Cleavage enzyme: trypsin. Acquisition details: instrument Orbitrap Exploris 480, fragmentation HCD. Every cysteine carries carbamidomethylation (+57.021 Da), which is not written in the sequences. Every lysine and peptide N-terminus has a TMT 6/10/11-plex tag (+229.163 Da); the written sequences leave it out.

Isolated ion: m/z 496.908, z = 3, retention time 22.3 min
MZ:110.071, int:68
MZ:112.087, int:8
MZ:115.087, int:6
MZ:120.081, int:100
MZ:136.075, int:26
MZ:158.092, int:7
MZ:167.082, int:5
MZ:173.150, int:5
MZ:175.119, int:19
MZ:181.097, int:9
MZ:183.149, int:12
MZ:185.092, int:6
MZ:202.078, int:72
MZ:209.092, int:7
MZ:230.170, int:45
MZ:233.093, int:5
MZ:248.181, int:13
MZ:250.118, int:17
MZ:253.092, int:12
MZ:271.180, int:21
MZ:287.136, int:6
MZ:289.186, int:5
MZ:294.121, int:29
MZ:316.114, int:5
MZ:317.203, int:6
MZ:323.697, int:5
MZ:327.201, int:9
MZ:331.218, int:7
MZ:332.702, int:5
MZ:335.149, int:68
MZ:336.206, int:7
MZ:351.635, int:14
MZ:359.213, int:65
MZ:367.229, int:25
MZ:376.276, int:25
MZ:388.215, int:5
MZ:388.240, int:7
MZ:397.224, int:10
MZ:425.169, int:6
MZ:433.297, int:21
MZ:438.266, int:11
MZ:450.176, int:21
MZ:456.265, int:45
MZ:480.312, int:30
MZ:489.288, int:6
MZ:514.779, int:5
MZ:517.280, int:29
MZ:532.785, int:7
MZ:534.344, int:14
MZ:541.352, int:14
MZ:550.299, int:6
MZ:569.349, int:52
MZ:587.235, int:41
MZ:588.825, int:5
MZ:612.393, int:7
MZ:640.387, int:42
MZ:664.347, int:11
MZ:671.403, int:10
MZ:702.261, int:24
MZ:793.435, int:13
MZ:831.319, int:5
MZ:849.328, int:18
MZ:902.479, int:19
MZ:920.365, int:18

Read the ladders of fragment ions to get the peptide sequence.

The precursor sits at m/z 496.908 with charge 3+, so the neutral mass is 1487.702 Da.

Stepping through the y ions from the C-terminus, beginning from water plus a proton (19.018):
y1 175.119: +156.101 = R
y2 335.149: +160.030 = C(+57.02)
y3 450.176: +115.027 = D
y4 587.235: +137.059 = H
y5 702.261: +115.026 = D
y6 849.328: +147.067 = F
y7 920.365: +71.037 = A
Remainder from the last y ion to MH+: 568.34 = an unresolved gap

From a start of one proton (1.007), the b ions read from the N-terminal end:
b1 359.213: +358.206 = E with the terminal +229.16
b2 456.265: +97.052 = P
b3 569.349: +113.084 = L/I
b4 640.387: +71.038 = A
b6 902.479: +262.092 = tentatively D + F, or M + M, order unknown

Matched peptide: EPIAFDHDCR. Calculated mass: 1487.703 Da. These steps cannot tell L from I.

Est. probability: 99%
Labelled peaks: imm(H) 110.071, imm(R-NH3) 112.087, imm(F) 120.081, y1-NH3 158.092, y1 175.119, cleaved tag 230.170, internal-DH 253.092, y4(2+) 294.121, a1 331.218, y2 335.149, y5(2+) 351.635, b1 359.213, y6(2+) 425.169, y3 450.176, b2 456.265, a3 541.352, b3 569.349, y4 587.235, a4 612.393, b4 640.387, y5 702.261, y6-H2O 831.319, y6 849.328, b6 902.479, y7 920.365